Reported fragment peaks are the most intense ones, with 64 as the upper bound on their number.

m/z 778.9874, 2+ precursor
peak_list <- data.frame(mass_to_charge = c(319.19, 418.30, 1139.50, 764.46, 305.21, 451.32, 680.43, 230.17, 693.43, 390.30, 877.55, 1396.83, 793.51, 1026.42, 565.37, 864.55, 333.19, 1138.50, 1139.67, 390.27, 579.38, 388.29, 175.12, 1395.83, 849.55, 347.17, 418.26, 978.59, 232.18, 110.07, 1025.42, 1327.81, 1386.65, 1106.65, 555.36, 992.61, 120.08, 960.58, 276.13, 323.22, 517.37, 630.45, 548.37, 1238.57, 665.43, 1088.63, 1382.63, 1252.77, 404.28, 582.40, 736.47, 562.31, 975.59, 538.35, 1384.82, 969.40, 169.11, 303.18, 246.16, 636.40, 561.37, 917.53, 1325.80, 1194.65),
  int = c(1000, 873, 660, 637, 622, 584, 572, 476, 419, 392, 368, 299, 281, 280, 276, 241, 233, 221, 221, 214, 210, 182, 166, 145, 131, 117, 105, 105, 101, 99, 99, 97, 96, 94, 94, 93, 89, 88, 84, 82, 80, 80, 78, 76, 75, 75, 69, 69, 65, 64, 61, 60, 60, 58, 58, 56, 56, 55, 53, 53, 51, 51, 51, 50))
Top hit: (tmtpro)-IFQAITQK(tmtpro)
Confidence: firm, 99%
Mods: a TMTpro tag on the N-terminus and a TMTpro tag on K8
Theoretical neutral mass: 1555.9583 Da
Share of listed intensity explained: 53%
Backbone bonds with an ion: 7 of 7
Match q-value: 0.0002
Stretches of unproven order: none
What each peak is: 451.32 [y1 +K(tmtpro)], 579.38 [y2 +Q], 680.43 [y3 +T], 793.51 [y4 +I], 864.55 [y5 +A], 992.61 [y6 +Q], 1139.67 [y7 +F], 418.30 [b1 +(tmtpro)-I], 565.37 [b2 +F], 693.43 [b3 +Q], 764.46 [b4 +A], 877.55 [b5 +I], 978.59 [b6 +T], 1106.65 [b7 +Q], 561.37 [y2-H2O], 975.59 [y6-NH3], 960.58 [b6-H2O], 390.30 [a1], 665.43 [a3], 736.47 [a4], 849.55 [a5], 276.13 [FQ internal], 347.17 [FQA internal], 120.08 [immonium F], 305.21 [whole tag]

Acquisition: The sample under study is from Mus musculus. Sample conditions: strain: C57BL/6J; genotype: wild type; mixed in run: ages 6, 15, 24 and 30 months. Proteins were digested with trypsin. For these measurements the instrument was Orbitrap Fusion Lumos.